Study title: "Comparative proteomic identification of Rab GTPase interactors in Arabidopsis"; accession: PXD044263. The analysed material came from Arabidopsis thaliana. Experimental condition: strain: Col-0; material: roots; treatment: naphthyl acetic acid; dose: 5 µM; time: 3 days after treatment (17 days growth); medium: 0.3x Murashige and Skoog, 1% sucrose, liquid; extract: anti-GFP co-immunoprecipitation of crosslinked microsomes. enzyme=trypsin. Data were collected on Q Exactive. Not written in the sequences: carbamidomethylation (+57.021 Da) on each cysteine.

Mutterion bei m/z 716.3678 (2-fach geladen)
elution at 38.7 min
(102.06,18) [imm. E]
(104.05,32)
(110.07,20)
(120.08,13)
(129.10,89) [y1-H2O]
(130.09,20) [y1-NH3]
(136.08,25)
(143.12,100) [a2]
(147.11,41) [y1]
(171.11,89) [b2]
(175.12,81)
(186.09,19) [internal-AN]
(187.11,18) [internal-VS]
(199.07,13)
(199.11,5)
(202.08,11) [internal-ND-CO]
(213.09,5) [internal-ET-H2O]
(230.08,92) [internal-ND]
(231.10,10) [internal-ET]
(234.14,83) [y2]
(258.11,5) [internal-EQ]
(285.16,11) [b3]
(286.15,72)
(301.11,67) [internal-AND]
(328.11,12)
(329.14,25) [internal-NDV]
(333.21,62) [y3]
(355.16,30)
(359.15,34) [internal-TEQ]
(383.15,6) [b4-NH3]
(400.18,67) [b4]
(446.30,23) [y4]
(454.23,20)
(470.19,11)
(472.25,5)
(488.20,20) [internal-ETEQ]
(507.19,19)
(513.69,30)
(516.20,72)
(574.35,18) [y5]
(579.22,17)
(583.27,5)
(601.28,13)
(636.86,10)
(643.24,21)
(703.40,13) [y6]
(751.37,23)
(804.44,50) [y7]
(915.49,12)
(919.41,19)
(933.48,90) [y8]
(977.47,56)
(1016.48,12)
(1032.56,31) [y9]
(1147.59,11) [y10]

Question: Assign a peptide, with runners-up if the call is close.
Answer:
- VANDVETEQIVSK - 99%

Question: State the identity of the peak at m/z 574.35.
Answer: m/z 574.35 is y5: the last 5 residues (QIVSK), charge 1+.

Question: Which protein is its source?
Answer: Phosphoinositide phosphatase SAC5 (SAC5, Q8RW97), residues 265 to 277 (other genes whose proteins hold it: 2).

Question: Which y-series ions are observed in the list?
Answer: y1, y2, y3, y4, y5, y6, y7, y8, y9 and y10.

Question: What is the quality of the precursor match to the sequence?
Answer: Taking 716.3699 as the calculated m/z, the error equals -3.0 ppm.